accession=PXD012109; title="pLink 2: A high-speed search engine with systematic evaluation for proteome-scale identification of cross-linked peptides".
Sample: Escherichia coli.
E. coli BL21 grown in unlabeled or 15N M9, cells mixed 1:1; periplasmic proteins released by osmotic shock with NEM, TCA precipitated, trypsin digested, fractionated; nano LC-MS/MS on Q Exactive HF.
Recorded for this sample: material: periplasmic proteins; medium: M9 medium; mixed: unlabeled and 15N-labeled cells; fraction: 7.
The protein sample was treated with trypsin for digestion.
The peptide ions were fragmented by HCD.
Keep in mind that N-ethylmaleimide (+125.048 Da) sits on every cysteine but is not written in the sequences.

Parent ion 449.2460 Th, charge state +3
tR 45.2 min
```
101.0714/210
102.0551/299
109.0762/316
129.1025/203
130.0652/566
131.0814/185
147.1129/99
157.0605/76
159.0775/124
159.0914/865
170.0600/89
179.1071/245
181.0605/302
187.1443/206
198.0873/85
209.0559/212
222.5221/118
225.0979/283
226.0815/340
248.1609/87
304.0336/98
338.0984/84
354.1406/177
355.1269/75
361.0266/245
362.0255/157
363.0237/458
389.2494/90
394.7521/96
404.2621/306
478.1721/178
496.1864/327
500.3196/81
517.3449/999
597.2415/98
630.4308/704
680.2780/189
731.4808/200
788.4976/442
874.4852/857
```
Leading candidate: QNEWGTLLRTK
Confidence: 0.99
Theoretical neutral mass: 1344.7150 Da | Precursor error: +0.9 ppm | Cleavages seen: 7 of 10 | From protein: Intermembrane phospholipid transport system binding protein MlaC (mlaC, P0ADV7) | Neutral mass: 1344.716 Da
Ion assignments:
101.0714	a_1
102.0551	imm(E)
129.1025	y_1-H2O
131.0814	internal GT-CO
147.1129	y_1
159.0775	internal GT
159.0914	imm(W)
225.0979	b_2-H2O
226.0815	b_2-NH3
248.1609	y_2
354.1406	b_3-H2O
355.1269	b_3-NH3
394.7521	y_7²⁺
404.2621	y_3
500.3196	y_4-NH3
517.3449	y_4
597.2415	b_5-H2O
630.4308	y_5
731.4808	y_6
788.4976	y_7